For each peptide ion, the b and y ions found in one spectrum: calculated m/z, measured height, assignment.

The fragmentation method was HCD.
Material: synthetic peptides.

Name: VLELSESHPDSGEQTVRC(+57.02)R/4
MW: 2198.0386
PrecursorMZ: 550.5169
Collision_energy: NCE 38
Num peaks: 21
175.119 7 y1
213.160 15 b2
335.150 3 y2
342.202 3 b3
403.188 2 y10(3+)
410.216 6 y6(2+)
481.225 3 y12(3+)
510.236 2 y13(3+)
546.764 40 y9(2+)
582.260 8 y15(3+)
604.278 10 y10(2+)
619.955 4 y16(3+)
652.804 100 y11(2+)
662.969 2 y17(3+)
721.334 8 y12(2+)
764.850 16 y13(2+)
819.425 2 y6
829.371 6 y14(2+)
872.887 15 y15(2+)
929.429 4 y16(2+)
1092.521 3 y9

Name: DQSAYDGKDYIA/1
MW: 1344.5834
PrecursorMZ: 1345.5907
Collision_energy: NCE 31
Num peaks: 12
244.093 100 b2
331.125 55 b3
402.162 66 b4
565.225 19 b5
609.324 30 y5
666.346 42 y6
680.252 19 b6
781.373 25 y7
865.369 12 b8
944.436 12 y8
980.396 88 b9
1143.459 31 b10

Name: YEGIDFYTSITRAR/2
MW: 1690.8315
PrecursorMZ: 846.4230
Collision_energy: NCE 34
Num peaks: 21
175.119 21 y1
246.156 6 y2
293.113 25 b2
350.135 38 b3
463.219 3 b4
484.270 5 y8(2+)
503.305 3 y4
557.804 100 y9(2+)
578.246 7 b5
615.317 7 y10(2+)
671.859 2 y11(2+)
700.370 44 y12(2+)
703.421 6 y6
725.314 3 b6
764.891 10 y13(2+)
804.469 8 y7
967.532 5 y8
1114.600 8 y9
1229.627 7 y10
1399.733 2 y12
1517.727 2 b13

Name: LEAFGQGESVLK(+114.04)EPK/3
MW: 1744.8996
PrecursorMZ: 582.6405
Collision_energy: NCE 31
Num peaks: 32
147.113 10 y1
187.108 5 y3(2+)
243.134 100 b2
244.166 60 y2
308.177 2 y4(2+)
314.171 34 b3
364.719 9 y5(2+)
373.208 23 y3
414.253 3 y6(2+)
457.769 5 y7(2+)
461.239 8 b4
518.261 4 b5
550.801 7 y9(2+)
614.830 9 y10(2+)
615.346 74 y4
643.341 30 y11(2+)
646.320 7 b6
703.341 7 b7
716.875 24 y12(2+)
728.430 94 y5
752.394 35 y13(2+)
800.404 2 b14(2+)
816.915 10 y14(2+)
827.499 27 y6
832.384 5 b8
914.531 56 y7
1018.484 3 b10
1043.573 12 y8
1100.595 42 y9
1131.568 3 b11
1228.653 2 y10
1285.675 8 y11

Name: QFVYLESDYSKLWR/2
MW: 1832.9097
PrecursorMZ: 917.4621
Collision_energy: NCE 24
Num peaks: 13
276.134 75 b2
375.203 100 b3
538.266 25 b4
730.364 50 y11(2+)
779.899 50 y12(2+)
780.393 50 b6
852.473 50 y6
853.433 25 y13(2+)
1054.532 100 y8
1183.574 100 y9
1296.658 75 y10
1459.722 75 y11
1558.790 25 y12

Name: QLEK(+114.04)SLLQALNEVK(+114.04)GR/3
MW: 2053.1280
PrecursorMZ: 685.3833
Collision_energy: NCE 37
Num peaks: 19
175.119 11 y1
232.140 21 y2
242.150 32 b2
287.177 1 y4(2+)
371.193 6 b3
408.720 1 y6(2+)
474.278 31 y3
573.347 42 y4
613.330 3 b4
700.362 2 b5
702.389 36 y5
813.446 4 b6
816.432 100 y6
926.531 5 b7
929.516 42 y7
1000.553 45 y8
1128.612 15 y9
1241.696 5 y10
1354.780 2 y11

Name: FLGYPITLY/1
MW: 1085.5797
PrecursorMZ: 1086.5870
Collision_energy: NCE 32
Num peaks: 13
182.081 7 y1
261.160 69 b2
295.165 14 y2
318.181 100 b3
396.213 24 y3
481.245 13 b4
509.297 3 y4
578.297 15 b5
606.350 75 y5
691.381 5 b6
769.413 5 y6
792.429 5 b7
905.513 1 b8

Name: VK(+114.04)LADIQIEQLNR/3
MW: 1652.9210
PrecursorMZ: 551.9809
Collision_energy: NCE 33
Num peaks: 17
175.119 10 y1
289.162 17 y2
321.184 3 b5(2+)
342.214 10 b2
377.727 9 b6(2+)
386.719 2 y6(2+)
402.246 20 y3
455.298 6 b3
526.335 6 b4
530.305 52 y4
641.362 91 b5
659.347 100 y5
754.446 38 b6
772.431 89 y6
882.504 34 b7
900.490 11 y7
995.588 2 b8

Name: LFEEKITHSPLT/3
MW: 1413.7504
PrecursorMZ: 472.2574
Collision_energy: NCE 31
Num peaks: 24
120.066 100 y1
261.160 39 b2
330.202 18 y3
390.202 11 b3
417.234 11 y4
448.764 1 y8(2+)
499.769 11 b8(2+)
513.285 5 y9(2+)
519.245 2 b4
543.285 33 b9(2+)
554.293 5 y5
577.806 35 y10(2+)
591.811 36 b10(2+)
647.340 4 b5
648.353 13 b11(2+)
651.340 24 y11(2+)
655.341 6 y6
760.424 4 b6
768.425 3 y7
861.472 3 b7
998.531 2 b8
1025.563 2 y9
1085.563 5 b9
1182.615 2 b10